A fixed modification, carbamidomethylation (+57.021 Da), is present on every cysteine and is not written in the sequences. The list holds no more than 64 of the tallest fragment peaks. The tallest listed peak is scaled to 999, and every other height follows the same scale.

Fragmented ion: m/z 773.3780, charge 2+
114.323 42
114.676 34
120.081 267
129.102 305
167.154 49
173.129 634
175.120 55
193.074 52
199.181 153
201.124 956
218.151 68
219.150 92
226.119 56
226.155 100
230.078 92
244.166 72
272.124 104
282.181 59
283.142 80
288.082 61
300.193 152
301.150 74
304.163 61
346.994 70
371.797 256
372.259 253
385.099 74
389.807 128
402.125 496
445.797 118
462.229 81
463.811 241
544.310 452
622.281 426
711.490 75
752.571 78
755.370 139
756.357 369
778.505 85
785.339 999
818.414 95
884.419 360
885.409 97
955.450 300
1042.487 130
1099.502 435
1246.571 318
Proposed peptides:
1. SLVFGSAVYSSGSER, probability 0.99
Chemical formula: C67H104N18O24
Precursor mass error: -3.6 ppm
Explained intensity: 53%
Backbone bonds with an ion: 10 of 14
Order taken from the database: S1-L2, S10-S13
Assignments:
* 785.339 = y7
* 201.124 = b2
* 173.129 = a2
* 1099.502 = y11
* 622.281 = y6
* 884.419 = y8
* 1246.571 = y12
* 955.450 = y9
* 120.081 = immonium F
* 300.193 = b3
* 1042.487 = y10
* 304.163 = y2
* 282.181 = b3-H2O
* 175.120 = y1

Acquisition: The sample is from Homo sapiens. Fragmentation used: HCD.